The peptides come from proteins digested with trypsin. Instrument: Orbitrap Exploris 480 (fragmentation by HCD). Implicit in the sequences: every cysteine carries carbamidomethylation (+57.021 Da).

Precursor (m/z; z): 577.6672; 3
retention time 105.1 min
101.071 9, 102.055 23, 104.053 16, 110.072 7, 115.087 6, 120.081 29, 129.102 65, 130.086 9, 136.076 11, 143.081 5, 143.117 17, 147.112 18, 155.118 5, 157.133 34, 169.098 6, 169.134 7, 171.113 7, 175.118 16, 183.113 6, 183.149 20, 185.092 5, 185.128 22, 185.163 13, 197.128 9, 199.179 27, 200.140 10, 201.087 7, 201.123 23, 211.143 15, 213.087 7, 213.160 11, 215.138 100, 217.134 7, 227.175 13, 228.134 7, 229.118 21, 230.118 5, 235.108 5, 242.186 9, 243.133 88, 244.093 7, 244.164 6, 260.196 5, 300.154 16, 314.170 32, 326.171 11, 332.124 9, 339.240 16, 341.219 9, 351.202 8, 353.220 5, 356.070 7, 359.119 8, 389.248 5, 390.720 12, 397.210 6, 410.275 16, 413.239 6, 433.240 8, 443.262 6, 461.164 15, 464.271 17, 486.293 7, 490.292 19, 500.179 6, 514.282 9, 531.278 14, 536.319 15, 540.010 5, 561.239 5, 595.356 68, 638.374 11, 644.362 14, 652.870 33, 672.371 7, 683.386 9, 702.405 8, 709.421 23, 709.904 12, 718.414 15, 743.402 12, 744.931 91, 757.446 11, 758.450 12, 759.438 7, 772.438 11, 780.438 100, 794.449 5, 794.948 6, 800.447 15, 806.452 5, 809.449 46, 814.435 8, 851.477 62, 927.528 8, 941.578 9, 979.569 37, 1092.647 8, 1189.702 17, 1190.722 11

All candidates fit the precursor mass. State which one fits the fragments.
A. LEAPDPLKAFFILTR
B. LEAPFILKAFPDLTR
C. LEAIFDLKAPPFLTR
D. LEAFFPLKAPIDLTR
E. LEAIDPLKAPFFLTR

E
Matched b and y ion counts: 7 for A, 7 for B, 9 for C, 7 for D and 17 for E.

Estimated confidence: 0.99
Fragment annotation: a2 = 215.138; y6 = 780.438; y13^2 = 744.931; b2 = 243.133; y10^2 = 595.356; y7 = 851.477; y14^2 = 809.449; y8 = 979.569; internal-AI-28 = 157.133; y11^2 = 652.870; b3 = 314.170; immonium F = 120.081; immonium E = 102.055; internal-ID-28 = 201.123; internal-AI = 185.128; internal-ID = 229.118; internal-PL-28 = 183.149; y8^2 = 490.292; y10 = 1189.702; y1 = 175.118; internal-PLK = 339.240; internal-AID = 300.154; internal-PLKA = 410.275; internal-PL = 211.143; y14-18^2 = 800.447; y4 = 536.319; y11-17^2 = 644.362; y6^2 = 390.720; internal-IDP = 326.171; internal-KA = 200.140; y5 = 683.386; internal-LK = 242.186; y9 = 1092.647; internal-DP = 213.087; internal-EA = 201.087; internal-AP = 169.098; internal-AIDP = 397.210; y3 = 389.248; internal-DP-28 = 185.092